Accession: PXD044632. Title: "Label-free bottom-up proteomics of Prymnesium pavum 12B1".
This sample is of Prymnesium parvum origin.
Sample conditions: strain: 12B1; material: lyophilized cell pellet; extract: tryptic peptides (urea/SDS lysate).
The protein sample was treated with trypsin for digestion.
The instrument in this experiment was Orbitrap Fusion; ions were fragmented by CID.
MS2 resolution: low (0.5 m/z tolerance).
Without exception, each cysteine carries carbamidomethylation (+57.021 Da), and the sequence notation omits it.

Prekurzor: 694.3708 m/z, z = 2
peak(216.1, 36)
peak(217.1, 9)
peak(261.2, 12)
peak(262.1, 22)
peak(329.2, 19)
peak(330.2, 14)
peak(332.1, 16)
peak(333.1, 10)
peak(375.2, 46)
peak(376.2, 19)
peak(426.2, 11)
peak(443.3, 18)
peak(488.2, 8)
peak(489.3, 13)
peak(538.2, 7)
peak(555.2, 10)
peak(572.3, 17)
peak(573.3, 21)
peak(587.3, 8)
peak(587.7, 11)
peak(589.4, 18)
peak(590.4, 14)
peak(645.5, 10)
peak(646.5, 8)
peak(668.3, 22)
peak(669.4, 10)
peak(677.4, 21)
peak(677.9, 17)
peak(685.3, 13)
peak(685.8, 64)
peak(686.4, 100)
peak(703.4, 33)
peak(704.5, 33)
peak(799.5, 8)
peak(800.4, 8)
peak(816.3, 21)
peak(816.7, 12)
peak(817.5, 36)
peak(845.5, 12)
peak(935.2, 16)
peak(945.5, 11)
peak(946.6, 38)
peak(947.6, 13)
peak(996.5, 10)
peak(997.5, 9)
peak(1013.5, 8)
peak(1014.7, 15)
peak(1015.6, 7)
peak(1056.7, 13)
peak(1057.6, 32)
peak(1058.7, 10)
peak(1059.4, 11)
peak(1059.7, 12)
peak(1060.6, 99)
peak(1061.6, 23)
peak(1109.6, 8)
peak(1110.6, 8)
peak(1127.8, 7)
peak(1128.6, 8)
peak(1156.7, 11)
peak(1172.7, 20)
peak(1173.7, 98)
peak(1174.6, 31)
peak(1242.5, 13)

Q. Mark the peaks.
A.
262.1	y2 +DK
375.2	y3 +L
488.2	y4 +I
589.4	y5 +T
703.4	y6 +N
816.3	y7 +L
945.5	y8 +E
1059.7	y9 +N
1172.7	y10 +L
587.3	y10++
216.1	b2 +SQ
329.2	b3 +L
443.3	b4 +N
572.3	b5 +E
1013.5	b9
426.2	b4-NH3
555.2	b5-NH3
668.3	b6-NH3
996.5	b9-NH3
1109.6	b10-NH3
685.8	prec-H2O++
669.4	b6-NH3 iso1

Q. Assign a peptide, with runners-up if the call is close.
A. SQLNELNTILDK - high, 99%

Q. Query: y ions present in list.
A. y2, y3, y4, y5, y6, y7, y8, y9 and y10.

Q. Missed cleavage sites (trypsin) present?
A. No missed cleavages.